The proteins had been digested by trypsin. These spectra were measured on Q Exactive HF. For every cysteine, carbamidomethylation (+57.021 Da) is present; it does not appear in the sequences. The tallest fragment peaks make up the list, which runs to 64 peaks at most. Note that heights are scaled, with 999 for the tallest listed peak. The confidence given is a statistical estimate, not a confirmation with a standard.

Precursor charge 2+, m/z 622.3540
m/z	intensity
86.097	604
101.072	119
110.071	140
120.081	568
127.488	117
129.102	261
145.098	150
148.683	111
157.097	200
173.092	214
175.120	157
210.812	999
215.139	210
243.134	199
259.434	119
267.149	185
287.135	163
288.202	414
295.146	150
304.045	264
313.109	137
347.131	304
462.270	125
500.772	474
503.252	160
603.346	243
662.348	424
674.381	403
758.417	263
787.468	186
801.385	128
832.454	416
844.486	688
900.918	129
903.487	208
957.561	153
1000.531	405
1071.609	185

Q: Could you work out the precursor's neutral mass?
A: First m/z − 1.00728, then × 2: 1242.693 Da.

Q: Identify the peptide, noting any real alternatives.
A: TAGGLGLAVTDIR, 99%

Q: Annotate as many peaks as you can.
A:
* 844.49 = y8
* 86.10 = immonium L/I
* 288.20 = y2
* 674.38 = y6
* 603.35 = y5
* 173.09 = b2
* 787.47 = y7
* 1071.61 = y11
* 287.14 = b4
* 175.12 = y1
* 957.56 = y9
* 145.10 = a2
Probably co-isolated: GVSPAGLAESLSR [z=2] - b2 157.10, y4 462.27, y6 662.35, y8 832.45, y9 903.49